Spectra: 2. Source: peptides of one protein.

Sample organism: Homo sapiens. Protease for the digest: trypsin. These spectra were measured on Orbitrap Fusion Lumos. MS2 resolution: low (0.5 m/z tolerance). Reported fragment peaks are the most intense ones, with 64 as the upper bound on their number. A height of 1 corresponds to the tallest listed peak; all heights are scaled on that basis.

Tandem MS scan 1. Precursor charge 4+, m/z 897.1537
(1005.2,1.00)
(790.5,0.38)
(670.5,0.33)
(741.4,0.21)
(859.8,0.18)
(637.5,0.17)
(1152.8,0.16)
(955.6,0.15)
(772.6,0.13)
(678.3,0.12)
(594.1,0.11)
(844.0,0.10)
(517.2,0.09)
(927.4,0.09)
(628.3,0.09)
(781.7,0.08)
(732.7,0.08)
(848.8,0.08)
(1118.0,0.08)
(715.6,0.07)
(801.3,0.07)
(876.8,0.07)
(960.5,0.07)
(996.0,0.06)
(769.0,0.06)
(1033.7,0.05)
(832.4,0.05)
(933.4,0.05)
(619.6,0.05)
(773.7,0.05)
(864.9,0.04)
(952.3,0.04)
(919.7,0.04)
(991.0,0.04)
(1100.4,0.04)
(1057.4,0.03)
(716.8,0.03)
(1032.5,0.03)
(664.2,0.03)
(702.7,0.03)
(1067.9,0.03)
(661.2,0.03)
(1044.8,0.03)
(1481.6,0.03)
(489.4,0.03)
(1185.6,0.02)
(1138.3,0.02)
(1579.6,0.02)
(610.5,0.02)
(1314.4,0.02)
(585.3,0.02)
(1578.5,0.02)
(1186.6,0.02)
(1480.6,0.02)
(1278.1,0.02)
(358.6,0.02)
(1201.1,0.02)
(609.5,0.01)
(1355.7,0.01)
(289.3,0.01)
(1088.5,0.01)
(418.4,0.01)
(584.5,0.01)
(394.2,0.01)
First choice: [TMT6plex]-RSSEEVDGQHPAQEEVPES[Phospho]PQTSGPEAENR, probability 0.99
Interpreted peaks:
b16 3+	670.5
y8	859.8
y7	772.6
b10 2+	678.3
b7 2+	517.2
b18 2+	1118.0
y6	715.6
y9	960.5
y7 13C	773.7
y17-H3PO4 2+	919.7
y13	1481.6
y4	489.4
y3	418.4

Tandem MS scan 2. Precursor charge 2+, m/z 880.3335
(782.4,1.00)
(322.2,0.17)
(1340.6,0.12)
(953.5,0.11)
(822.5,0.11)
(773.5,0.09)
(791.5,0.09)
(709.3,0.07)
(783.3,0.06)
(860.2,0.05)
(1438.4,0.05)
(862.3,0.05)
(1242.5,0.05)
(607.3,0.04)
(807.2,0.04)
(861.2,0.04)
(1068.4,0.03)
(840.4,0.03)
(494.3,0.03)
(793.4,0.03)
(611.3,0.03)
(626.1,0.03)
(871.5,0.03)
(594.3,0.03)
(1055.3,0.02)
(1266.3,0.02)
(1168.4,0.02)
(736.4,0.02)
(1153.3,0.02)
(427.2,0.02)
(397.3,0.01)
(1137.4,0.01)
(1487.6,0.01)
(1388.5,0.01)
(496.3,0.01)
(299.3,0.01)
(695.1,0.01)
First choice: [TMT6plex]-S[Phospho]QS[Phospho]DC[Carbamidomethyl]GELGDFR, probability 0.99
Interpreted peaks:
y2	322.2
b10-H3PO4	1340.6
y8	953.5
b4-H3PO4	709.3
b10	1438.4
y5	607.3
b4	807.2
y9	1068.4
y4	494.3
y7	793.4
p-H2O 2+	871.5
b3-H3PO4	594.3
b7-H3PO4	1055.3
b8-H3PO4	1168.4
b7	1153.3
b2-H3PO4	427.2
y10-H3PO4	1137.4
b11-H3PO4	1487.6

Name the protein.
CapZ-interacting protein (RCSD1, Q6JBY9).

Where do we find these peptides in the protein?
SQSDCGELGDFR (177-188), RSSEEVDGQHPAQEEVPESPQTSGPEAENR (266-295).

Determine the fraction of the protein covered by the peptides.
10% of the sequence (42 out of 416 residues).